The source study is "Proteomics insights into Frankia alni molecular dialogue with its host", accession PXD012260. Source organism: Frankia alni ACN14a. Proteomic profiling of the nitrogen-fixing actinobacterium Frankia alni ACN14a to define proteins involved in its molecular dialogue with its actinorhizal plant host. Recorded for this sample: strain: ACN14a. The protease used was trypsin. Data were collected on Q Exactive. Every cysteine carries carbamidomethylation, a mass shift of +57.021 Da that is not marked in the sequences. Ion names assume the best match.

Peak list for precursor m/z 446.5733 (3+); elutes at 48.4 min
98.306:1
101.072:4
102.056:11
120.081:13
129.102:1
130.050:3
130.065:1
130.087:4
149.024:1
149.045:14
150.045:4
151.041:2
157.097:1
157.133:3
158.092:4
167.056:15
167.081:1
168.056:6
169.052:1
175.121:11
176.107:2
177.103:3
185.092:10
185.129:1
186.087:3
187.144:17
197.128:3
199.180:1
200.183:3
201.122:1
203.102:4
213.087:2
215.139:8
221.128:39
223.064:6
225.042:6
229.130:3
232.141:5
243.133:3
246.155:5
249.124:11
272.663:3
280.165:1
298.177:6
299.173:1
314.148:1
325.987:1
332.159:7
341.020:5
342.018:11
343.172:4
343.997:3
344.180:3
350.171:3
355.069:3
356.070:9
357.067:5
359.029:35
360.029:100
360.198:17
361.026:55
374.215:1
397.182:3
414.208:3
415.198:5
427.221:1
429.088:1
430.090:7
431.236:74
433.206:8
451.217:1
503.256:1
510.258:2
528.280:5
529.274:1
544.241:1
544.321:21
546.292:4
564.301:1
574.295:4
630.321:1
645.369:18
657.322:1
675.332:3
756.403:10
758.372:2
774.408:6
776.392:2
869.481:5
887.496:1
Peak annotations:
- y1, 175.121
- y2, 246.155
- y3, 360.198
- y4, 431.236
- y5, 544.321
- y5++, 272.663
- y6, 645.369
- y7, 774.408
- y8, 887.496
- b2, 249.124
- b3, 350.171
- b4, 451.217
- b5, 564.301
- y1-NH3, 158.092
- y2-NH3, 229.130
- y3-NH3, 343.172
- y4-NH3, 414.208
- y7-H2O, 756.403
- y8-H2O, 869.481
- b3-H2O, 332.159
- b4-H2O, 433.206
- b5-H2O, 546.292
- b6-H2O, 675.332
- b7-H2O, 776.392
- a2, 221.128
- int. LAN, 299.173
- int. TLE, 344.180
- imm. E, 102.056
- imm. F, 120.081
Potential peptides:
1. TFTTLETLANAR | 99%
Mods: none | Elemental formula: C58H96N16O20 | Error: -0.5 ppm | Bonds covered: 10 of 11 | Measured neutral mass: 1336.698 Da